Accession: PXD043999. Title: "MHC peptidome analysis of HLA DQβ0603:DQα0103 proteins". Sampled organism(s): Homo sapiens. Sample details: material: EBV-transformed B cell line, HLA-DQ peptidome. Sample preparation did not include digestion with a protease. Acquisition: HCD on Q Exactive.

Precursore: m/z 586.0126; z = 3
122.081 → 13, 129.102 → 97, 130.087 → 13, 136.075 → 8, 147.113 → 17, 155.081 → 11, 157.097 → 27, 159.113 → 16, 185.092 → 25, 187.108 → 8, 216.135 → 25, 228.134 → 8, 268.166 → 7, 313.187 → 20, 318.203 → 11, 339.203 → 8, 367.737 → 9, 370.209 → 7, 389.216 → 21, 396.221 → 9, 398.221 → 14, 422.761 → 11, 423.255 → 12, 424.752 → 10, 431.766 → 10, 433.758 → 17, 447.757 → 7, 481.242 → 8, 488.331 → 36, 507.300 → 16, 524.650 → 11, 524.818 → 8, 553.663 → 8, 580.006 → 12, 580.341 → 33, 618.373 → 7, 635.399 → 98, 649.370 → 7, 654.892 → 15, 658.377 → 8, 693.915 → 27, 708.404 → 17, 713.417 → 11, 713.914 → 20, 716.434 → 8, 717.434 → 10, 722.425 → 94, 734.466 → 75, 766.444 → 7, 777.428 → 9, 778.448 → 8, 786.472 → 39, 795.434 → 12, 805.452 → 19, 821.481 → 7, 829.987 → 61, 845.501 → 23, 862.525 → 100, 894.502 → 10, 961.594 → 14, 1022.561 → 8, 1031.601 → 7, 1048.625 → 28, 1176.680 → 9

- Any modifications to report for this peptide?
  No reportable modification.

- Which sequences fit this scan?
  PSKGPLQSVQVFGRKK
Confidence in the match: 99%

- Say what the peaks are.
  - y1-18, 129.102
- y1-17, 130.087
- y1, 147.113
- int. GP, 155.081
- b3^2, 157.097
- int. SV-28, 159.113
- b2, 185.092
- int. SV, 187.108
- int. SK, 216.135
- int. VQ, 228.134
- int. GPL, 268.166
- b3, 313.187
- y5^2, 318.203
- int. PLQ, 339.203
- y6^2, 367.737
- b4, 370.209
- b8-18^2, 389.216
- int. GPLQ, 396.221
- b8^2, 398.221
- y7-17^2, 423.255
- y7^2, 431.766
- b9^2, 447.757
- y4, 488.331
- y14^3, 524.650
- y9^2, 524.818
- y15^3, 553.663
- prec-18^3, 580.006
- b6, 580.341
- y5-17, 618.373
- y5, 635.399
- y12^2, 693.915
- b7, 708.404
- y13-18^2, 713.417
- y13-17^2, 713.914
- y6-17, 717.434
- y13^2, 722.425
- y6, 734.466
- b8-18, 777.428
- y14^2, 786.472
- b8, 795.434
- y15-17^2, 821.481
- y15^2, 829.987
- y7-17, 845.501
- y7, 862.525
- b9, 894.502
- y8, 961.594
- b10, 1022.561
- y9-17, 1031.601
- y9, 1048.625
- y10, 1176.680